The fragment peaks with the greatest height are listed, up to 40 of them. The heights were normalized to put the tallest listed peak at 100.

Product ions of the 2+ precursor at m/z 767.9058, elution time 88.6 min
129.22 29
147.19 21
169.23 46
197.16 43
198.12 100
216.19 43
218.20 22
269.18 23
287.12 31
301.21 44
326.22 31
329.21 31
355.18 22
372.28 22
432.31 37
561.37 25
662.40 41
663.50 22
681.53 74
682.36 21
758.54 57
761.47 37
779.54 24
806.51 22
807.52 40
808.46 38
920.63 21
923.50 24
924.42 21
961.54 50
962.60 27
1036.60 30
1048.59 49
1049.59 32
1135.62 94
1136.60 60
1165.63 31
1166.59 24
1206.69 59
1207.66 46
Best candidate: GSAIASSSLVTEWVK
Assignment confidence: 99%
Modified residues: none; Calculated monoisotopic mass: 1533.8039 Da; Error: -4.4 ppm; Bonds covered: 10 of 14; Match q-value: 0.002; Residues whose order the peaks leave open: G1-A3, S8-L9, W13-V14
Peak assignments:
m/z 129.22: y1-H2O
m/z 147.19: y1
m/z 198.12: b3-H2O
m/z 216.19: b3
m/z 301.21: a4
m/z 329.21: b4
m/z 372.28: a5
m/z 432.31: y3
m/z 561.37: y4
m/z 662.40: y5
m/z 663.50: y5 13C
m/z 761.47: y6
m/z 961.54: y8
m/z 962.60: y8 13C
m/z 1048.59: y9
m/z 1049.59: y9 13C
m/z 1135.62: y10
m/z 1136.60: y10 13C
m/z 1206.69: y11
m/z 1207.66: y11 13C

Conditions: Digested with trypsin. The instrument in this experiment was Orbitrap Fusion; ions were fragmented by HCD. Fragments were measured at unit resolution, so match them within 0.5 m/z.